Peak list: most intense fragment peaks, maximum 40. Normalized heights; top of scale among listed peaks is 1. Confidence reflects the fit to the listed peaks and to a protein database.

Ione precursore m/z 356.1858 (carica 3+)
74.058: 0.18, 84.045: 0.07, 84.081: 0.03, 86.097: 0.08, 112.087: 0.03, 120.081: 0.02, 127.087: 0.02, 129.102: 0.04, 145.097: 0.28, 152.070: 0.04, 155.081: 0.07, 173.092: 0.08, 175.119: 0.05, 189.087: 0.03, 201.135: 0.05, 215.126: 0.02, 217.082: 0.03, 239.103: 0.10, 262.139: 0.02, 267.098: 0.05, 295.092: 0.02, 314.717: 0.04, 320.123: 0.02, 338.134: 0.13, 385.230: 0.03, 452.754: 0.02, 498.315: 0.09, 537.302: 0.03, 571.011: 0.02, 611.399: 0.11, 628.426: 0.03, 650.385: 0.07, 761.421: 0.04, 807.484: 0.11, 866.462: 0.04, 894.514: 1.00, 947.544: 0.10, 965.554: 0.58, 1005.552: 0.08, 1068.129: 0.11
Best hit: EASELFKDK - 90%
Calculated mass: 1065.5342 Da; Mass error: +1.2 ppm; Protein match: Unconventional myosin-Ib (MYO1B, O43795); Measured neutral mass: 1065.536 Da; Stretches of unproven order: E1-A2, S3-E4, F6-K7, D8-K9
Fragment assignments:
| m/z | ion |
|---|---|
| 84.045 | immonium E-H2O |
| 84.081 | immonium K-NH3 |
| 86.097 | immonium L/I |
| 120.081 | immonium F |
| 129.102 | y(1)-H2O |
| 173.092 | a(2) |
| 262.139 | y(2) |
| 537.302 | y(4) |
| 650.385 | y(5) |
| 761.421 | y(6)-H2O |
| 866.462 | y(7) |

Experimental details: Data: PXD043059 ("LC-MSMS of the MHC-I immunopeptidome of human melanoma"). The sample originates from Homo sapiens. Recorded for this sample: extract: MHC class I immunoprecipitated peptides. A protease was not used on the sample before the peptides were measured. Recorded on orbitrap.